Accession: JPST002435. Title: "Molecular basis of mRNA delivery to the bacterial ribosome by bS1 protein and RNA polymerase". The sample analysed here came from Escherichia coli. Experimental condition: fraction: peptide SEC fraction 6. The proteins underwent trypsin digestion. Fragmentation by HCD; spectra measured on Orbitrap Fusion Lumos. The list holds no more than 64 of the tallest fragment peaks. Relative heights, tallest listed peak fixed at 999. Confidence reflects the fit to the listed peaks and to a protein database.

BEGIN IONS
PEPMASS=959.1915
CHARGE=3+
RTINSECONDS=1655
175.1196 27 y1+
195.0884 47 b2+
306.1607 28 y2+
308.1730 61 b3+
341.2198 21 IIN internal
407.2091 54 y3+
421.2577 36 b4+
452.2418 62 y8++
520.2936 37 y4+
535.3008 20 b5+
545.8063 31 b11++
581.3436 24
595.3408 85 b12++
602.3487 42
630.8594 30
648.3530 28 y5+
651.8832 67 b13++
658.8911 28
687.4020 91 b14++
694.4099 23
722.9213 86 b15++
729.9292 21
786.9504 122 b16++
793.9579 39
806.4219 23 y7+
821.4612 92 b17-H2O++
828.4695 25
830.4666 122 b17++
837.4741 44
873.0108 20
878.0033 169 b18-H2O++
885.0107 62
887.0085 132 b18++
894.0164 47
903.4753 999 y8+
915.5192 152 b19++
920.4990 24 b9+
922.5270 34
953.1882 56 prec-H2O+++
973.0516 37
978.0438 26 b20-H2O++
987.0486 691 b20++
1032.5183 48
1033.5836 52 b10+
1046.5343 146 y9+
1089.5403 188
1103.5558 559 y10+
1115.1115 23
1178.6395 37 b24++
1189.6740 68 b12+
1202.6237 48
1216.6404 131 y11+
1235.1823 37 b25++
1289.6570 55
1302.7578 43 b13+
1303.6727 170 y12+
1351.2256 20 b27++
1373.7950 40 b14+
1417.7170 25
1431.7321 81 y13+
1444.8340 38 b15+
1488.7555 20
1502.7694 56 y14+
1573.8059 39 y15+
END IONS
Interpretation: GHIINKGEAIGVIAAQSIGE(+14.02)PGTQLTMR
Confidence: highly likely
Monoisotopic mass: 2874.5386 Da
Matched intensity: 85%
Cleavages seen: 22 of 27
Protein: DNA-directed RNA polymerase subunit beta' (rpoC, P0A8T8)
Location: 906-933
Organism: Escherichia coli